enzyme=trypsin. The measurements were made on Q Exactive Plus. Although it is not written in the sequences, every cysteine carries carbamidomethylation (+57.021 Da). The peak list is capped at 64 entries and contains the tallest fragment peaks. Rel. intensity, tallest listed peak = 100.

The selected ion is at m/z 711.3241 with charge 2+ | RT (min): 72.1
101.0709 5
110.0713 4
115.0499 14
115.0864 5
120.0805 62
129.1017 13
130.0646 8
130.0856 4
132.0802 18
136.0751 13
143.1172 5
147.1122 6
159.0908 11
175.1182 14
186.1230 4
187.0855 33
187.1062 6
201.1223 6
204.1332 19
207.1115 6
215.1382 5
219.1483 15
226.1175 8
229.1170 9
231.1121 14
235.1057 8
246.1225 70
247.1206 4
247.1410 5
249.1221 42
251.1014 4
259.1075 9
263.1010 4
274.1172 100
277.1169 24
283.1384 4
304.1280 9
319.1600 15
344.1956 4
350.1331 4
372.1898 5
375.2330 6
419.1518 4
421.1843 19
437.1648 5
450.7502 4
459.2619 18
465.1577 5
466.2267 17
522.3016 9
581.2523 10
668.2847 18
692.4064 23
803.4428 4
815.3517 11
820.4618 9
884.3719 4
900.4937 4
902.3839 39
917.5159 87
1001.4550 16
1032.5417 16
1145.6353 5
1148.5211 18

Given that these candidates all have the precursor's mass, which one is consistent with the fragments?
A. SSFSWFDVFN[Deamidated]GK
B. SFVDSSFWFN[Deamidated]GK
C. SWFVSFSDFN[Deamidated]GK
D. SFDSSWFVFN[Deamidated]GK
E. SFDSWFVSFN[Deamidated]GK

SWFVSFSDFN[Deamidated]GK, listed as C.

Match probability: 99%
Marked peaks:
120.08,F immonium
129.10,y1-H2O
130.09,y1-NH3
147.11,y1
159.09,W immonium
186.12,y2-H2O
187.11,y2-NH3
204.13,y2
207.11,int. SF-CO
219.15,int. FV-CO
235.11,int. SF
246.12,a2
247.14,int. FV
263.10,int. DF
274.12,b2
319.16,y3
350.13,int. FSD
421.18,b3
437.16,int. SFSD
465.16,int. SDFN[Deamidated]
466.23,y4
581.25,y5
668.28,y6
815.35,y7
884.37,y8-H2O
902.38,y8
1001.46,y9
1148.52,y10